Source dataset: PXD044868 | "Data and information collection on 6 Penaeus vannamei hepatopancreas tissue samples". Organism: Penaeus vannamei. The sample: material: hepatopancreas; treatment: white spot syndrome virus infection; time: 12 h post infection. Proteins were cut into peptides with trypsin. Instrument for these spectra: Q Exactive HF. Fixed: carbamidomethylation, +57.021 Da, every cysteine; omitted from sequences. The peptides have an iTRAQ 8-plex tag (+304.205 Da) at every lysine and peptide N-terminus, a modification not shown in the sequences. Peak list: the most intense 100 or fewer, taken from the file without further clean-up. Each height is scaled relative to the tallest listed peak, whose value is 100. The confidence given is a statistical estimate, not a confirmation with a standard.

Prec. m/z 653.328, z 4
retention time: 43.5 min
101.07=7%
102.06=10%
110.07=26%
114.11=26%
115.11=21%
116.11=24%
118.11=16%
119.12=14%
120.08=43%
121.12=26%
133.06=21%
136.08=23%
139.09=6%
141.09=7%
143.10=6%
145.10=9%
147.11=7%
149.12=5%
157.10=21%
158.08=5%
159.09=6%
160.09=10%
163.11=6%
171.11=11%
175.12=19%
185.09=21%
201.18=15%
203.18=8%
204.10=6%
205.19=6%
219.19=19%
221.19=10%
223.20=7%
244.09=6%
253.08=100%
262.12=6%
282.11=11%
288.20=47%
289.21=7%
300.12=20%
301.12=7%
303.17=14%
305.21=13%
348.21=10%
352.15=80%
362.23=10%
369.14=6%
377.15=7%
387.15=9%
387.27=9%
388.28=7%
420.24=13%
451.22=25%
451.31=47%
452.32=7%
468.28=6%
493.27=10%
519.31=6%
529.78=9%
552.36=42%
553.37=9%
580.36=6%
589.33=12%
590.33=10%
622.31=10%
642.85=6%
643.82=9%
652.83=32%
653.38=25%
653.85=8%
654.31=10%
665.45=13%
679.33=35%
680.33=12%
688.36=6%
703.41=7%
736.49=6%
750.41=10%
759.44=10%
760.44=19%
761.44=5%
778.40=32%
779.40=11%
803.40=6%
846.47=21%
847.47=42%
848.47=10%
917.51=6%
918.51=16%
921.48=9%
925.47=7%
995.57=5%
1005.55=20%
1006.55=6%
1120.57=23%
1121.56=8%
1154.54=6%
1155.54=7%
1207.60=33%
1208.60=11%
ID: GMEGVFNDYGQQDEALTK
Est. probability: 0.99
Could also be: none
Formula: C99[13C]14H176N28[15N]2O38S
Calculated monoisotopic mass: 2609.2893 Da
Taxon: Penaeus vannamei
Precursor neutral mass: 2609.283 Da
Order not fixed by the main ion series: N7-D8, Y9-E14
Labelled peaks: 451.31 y1, 552.36 y2, 679.33 b4, 778.40 b5, 121.12 tag reporter, 114.11 tag reporter, 116.11 tag reporter, 136.08 immonium Y, 115.11 tag reporter, 118.11 tag reporter, 119.12 tag reporter, 665.45 y3, 680.33 b4 iso1, 779.40 b5 iso1, 622.31 b3, 102.06 immonium E, 362.23 b1, 493.27 b2, 553.37 y2 iso1, 452.32 y1 iso1, 101.07 immonium Q, 1155.54 b8 iso1, 925.47 b6, 1154.54 b8, 736.49 y4